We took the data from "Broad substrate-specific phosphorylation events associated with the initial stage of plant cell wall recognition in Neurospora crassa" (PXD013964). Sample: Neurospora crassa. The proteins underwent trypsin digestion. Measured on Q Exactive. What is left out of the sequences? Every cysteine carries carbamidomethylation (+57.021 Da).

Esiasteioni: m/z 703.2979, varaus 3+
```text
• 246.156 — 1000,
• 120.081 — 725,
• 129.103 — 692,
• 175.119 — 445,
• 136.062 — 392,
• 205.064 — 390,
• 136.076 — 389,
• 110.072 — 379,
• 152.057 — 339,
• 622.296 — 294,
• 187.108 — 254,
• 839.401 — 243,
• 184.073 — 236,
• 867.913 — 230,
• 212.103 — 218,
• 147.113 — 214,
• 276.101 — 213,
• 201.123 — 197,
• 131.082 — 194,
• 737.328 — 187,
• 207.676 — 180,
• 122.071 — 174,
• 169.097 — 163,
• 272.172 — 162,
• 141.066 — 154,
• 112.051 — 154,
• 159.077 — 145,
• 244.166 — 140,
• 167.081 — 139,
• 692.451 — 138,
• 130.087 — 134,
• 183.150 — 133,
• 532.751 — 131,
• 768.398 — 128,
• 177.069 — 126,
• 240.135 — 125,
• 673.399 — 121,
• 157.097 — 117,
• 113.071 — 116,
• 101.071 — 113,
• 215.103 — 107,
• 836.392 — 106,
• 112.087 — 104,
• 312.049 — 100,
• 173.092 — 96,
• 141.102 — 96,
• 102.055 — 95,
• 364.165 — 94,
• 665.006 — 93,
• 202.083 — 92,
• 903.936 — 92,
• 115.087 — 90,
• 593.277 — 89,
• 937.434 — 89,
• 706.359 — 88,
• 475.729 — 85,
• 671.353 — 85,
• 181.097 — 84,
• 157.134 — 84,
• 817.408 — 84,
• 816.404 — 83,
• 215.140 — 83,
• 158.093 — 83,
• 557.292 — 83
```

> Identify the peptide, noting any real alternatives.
{"M[Oxidation]GAGPGPRPHS[Phospho]MVDFNDAR": "99%"}

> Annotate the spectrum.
{"y1+ +R": 175.119, "y2+ +A": 246.156, "y3++ +D": 181.097, "y5+ +FN": 622.296, "y6+ +D": 737.328, "y7+ +V": 836.392, "b2+ +M[Oxidation]G": 205.064, "b3+ +A": 276.101, "y1-NH3+": 158.093, "y15-H3PO4++": 839.401, "y16-H3PO4++": 867.913, "b2-CH4SO+": 141.066, "b3-CH4SO+": 212.103, "a2+": 177.069, "imm H": 110.072, "imm R-NH3": 112.087, "imm F": 120.081}

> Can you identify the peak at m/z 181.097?
m/z: 181.097 | Ion: y3++ | Description: the last 3 residues (DAR), charge 2+